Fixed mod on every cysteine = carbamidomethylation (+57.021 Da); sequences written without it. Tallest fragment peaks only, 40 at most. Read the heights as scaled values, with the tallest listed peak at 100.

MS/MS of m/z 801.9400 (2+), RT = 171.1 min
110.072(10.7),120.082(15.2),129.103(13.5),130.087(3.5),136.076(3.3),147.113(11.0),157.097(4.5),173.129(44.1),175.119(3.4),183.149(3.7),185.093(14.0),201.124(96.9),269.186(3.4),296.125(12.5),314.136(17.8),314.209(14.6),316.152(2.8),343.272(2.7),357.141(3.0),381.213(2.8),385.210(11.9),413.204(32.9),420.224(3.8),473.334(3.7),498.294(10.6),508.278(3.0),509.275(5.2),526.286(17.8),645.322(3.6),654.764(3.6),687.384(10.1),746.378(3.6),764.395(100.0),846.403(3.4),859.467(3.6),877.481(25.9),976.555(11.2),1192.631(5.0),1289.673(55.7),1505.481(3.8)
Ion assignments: 764.395 is y8 | 201.124 is b2 | 1289.673 is y13 | 173.129 is a2 | 413.204 is int(PSEV) | 877.481 is y9 | 314.136 is int(PSE) | 526.286 is int(PSEVL) | 120.082 is imm. F | 314.209 is b3 | 185.093 is int(PS) | 129.103 is y1-H2O | 296.125 is int(PSE-H2O) | 976.555 is y10 | 147.113 is y1 | 498.294 is b5 | 509.275 is y5 | 1192.631 is y12 | 157.097 is int(PS-CO) | 859.467 is y9-H2O | 746.378 is y8-H2O | 130.087 is y1-NH3 | 381.213 is y3 | 316.152 is int(SEV)
Suggested sequence: TVIPSEVLPSAGAFSK [99%]
Formula: C73H119N17O23; Calculated mass: 1601.8665 Da; Bonds covered: 10 of 15; Organism: Homo sapiens; Observed mass: 1601.865 Da; Residues the ladder does not order: T1-V2, P9-A11, G12-A13, F14-S15

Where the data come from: The sample comes from Homo sapiens. Recorded for this sample: strain: HEK293T; material: cells; method: Q Exactive, data-dependent MS/MS. Protein cleavage by trypsin. For these spectra the fragmentation method was HCD.